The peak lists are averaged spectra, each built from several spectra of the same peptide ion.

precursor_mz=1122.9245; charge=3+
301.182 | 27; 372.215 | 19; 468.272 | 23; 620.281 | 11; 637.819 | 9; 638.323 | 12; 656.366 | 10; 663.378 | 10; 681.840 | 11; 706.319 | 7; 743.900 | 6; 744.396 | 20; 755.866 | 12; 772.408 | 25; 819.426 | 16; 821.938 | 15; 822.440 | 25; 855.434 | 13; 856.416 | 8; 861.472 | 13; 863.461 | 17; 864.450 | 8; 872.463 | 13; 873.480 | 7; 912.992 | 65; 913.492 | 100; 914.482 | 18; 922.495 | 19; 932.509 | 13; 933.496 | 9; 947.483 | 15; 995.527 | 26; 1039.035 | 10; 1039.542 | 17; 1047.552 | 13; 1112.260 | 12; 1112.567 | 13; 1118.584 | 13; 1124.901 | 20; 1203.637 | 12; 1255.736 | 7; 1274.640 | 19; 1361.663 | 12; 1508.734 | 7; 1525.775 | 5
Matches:
1) VPASLPPAGAAPLLC(cam)AGVTVFSPM(ox)VQYGLNAPGK, probability 0.80
2) VPASLPPAGAAP(ox)LLC(cam)AGVTVFSPMVQYGLNAPGK, probability 0.05
Ion assignments for the leading candidate: y3 at 301.182, y7 at 656.366, y8 at 819.426, y9 at 947.483, b5 at 468.272, b10 at 861.472, b11 at 932.509, b14 at 1255.736

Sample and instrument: Sample species: Zea mays. MS/MS fragmentation: CID.